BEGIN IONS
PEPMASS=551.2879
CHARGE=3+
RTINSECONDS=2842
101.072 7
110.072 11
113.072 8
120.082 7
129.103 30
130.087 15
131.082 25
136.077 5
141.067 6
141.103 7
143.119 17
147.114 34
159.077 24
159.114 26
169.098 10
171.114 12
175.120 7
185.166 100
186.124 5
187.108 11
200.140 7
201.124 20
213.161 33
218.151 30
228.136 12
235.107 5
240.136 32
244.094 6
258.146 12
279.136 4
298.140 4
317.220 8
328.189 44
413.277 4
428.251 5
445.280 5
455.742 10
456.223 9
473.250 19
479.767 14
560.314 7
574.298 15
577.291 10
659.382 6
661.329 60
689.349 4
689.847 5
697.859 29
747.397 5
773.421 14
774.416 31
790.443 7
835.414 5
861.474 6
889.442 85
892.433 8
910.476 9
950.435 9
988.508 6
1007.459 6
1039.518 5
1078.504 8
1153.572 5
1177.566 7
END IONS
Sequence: ASVAGLNEHNVDQVAK - secure, 99%
Formula: C69H114N22O25
Calculated monoisotopic mass: 1650.8325 Da
Explained intensity: 41%
Bonds covered: 11 of 15
Order not shown by the fragments: A1-S2, A4-L6, V11-D12
Annotated peaks: 101.072 (immonium Q) | 110.072 (immonium H) | 129.103 (y1-H2O+) | 130.087 (y1-NH3+) | 131.082 (a2+) | 141.067 (b2-H2O+) | 147.114 (y1+) | 159.077 (b2+) | 159.114 (y3++) | 200.140 (y2-H2O+) | 201.124 (y2-NH3+) | 218.151 (y2+) | 228.136 (VAG internal) | 240.136 (b3-H2O+) | 258.146 (b3+) | 317.220 (y3+) | 428.251 (y4-NH3+) | 445.280 (y4+) | 455.742 (y8++) | 577.291 (y10++) | 659.382 (y6+) | 689.349 (y13-NH3++) | 689.847 (y13-NH3++ iso1) | 697.859 (y13++) | 747.397 (y14++) | 773.421 (y7+) | 910.476 (y8+) | 1039.518 (y9+) | 1153.572 (y10+)
Probably mixed in: LVDISTPNSR, charge 2, m/z 551.30; its peaks: 175.120 (y1+) | 213.161 (b2+) | 328.189 (b3+) | 473.250 (y4+) | 574.298 (y5+) | 661.329 (y6+) | 774.416 (y7+) | 889.442 (y8+) | 988.508 (y9+)

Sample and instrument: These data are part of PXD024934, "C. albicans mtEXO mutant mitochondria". The sample comes from Candida albicans. Recorded for this sample: material: isolated mitochondria; extract: FASP trypsin digest. The digestion used trypsin. Fragmentation by HCD; spectra measured on LTQ Orbitrap Elite.